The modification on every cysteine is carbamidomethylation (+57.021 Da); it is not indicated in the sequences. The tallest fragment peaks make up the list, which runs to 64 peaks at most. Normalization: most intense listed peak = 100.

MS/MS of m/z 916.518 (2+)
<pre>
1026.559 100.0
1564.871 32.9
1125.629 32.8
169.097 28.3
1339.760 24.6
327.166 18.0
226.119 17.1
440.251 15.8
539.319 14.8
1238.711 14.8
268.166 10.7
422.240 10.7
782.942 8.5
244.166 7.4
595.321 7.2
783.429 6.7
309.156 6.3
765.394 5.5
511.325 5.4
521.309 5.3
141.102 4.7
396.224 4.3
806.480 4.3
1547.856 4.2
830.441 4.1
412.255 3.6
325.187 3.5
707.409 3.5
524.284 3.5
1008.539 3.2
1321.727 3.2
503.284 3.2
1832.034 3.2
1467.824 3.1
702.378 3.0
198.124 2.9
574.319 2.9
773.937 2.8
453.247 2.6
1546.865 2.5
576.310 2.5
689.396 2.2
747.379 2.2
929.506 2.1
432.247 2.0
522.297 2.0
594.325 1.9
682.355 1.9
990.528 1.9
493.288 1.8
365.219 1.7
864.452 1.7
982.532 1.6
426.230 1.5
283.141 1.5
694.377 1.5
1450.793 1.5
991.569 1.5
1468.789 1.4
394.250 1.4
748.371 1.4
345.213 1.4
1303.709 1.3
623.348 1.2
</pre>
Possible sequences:
#1 PAVPQTIVPVQQAASTPK | very high
Modifications: none
Calculated mass: 1831.0203 Da
Matched intensity: 86%
Backbone bonds with an ion: 15 of 17
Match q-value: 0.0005
From protein: ubiquitinyl hydrolase 1 (LOC113501340, A0A7E5WC24)
Protein's organism: Trichoplusia ni
Measured neutral mass: 1831.021 Da
Order not fixed by the main ion series: P1-A2, P17-K18
Peaks accounted for: 141.102 a2; 169.097 b2; 198.124 PQ-CO internal; 226.119 PQ internal; 244.166 y2; 268.166 b3; 309.156 PQT-H2O internal; 325.187 VPQ internal; 327.166 PQT internal; 345.213 y3; 365.219 b4; 396.224 AVPQ internal; 432.247 y4; 440.251 PQTI internal; 453.247 PVQQ internal; 503.284 y5; 524.284 PVQQA internal; 539.319 PQTIV internal; 574.319 y6; 576.310 b6-H2O; 594.325 b6; 595.321 PVQQAA internal; 689.396 b7-H2O; 702.378 y7; 707.409 b7; 773.937 y15-H2O++; 782.942 y15++; 806.480 b8; 830.441 y8; 929.506 y9; 1008.539 y10-H2O; 1026.559 y10; 1125.629 y11; 1238.711 y12; 1339.760 y13; 1450.793 y14-NH3; 1467.824 y14; 1546.865 y15-H2O; 1547.856 y15-NH3; 1564.871 y15; 1832.034 p

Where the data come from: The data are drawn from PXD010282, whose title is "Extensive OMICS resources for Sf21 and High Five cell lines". The study covers Spodoptera frugiperda and Trichoplusia ni. Sample conditions: strain: High Five; material: cells; extract: tryptic peptides, high pH reversed-phase prefractionated; method: MaxQuant Andromeda peak list, HCD FTMS. Digestion enzyme: trypsin. Fragment m/z values are singly charged equivalents where a charge could be assigned, and as recorded otherwise.